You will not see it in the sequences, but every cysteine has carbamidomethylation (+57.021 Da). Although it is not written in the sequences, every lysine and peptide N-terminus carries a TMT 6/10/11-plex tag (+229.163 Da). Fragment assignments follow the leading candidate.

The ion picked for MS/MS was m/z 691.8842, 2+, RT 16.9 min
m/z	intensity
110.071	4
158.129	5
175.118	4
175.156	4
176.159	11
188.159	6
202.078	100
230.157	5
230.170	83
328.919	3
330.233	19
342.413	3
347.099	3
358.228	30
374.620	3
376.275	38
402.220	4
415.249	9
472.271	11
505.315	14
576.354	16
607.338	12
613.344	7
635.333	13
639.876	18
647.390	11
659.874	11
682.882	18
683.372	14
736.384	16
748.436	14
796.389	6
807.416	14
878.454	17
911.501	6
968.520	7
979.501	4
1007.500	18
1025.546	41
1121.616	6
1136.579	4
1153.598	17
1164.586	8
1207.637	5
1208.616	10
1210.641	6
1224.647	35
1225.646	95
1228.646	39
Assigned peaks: y1 at 376.275, y2 at 505.315, y3 at 576.354, y4 at 647.390, y5 at 748.436, y6 at 911.501, y7 at 968.520, y8 at 1025.546, b1 at 358.228, b2 at 415.249, b3 at 472.271, b4 at 635.333, b5 at 736.384, b6 at 807.416, b7 at 878.454, b8 at 1007.500, a1 at 330.233, a4 at 607.338, a8 at 979.501, precursor-H2O^2+ at 682.882, precursor-NH3^2+ at 683.372, whole tag at 230.170
Interpretation: QGGYTAAEK [confident, 99%]
Modified residues: only the fixed ones; Theoretical neutral mass: 1381.7607 Da; Precursor error: -5.0 ppm; Backbone bonds with an ion: 8 of 8; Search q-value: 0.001; Measured neutral mass: 1381.754 Da; Residues the ladder does not order: none

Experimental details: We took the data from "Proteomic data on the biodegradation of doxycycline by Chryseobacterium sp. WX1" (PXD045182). The sample was obtained from Chryseobacterium sp. P567. The peptides come from proteins digested with trypsin. MS2 spectra: HCD, acquired on Orbitrap Exploris 480.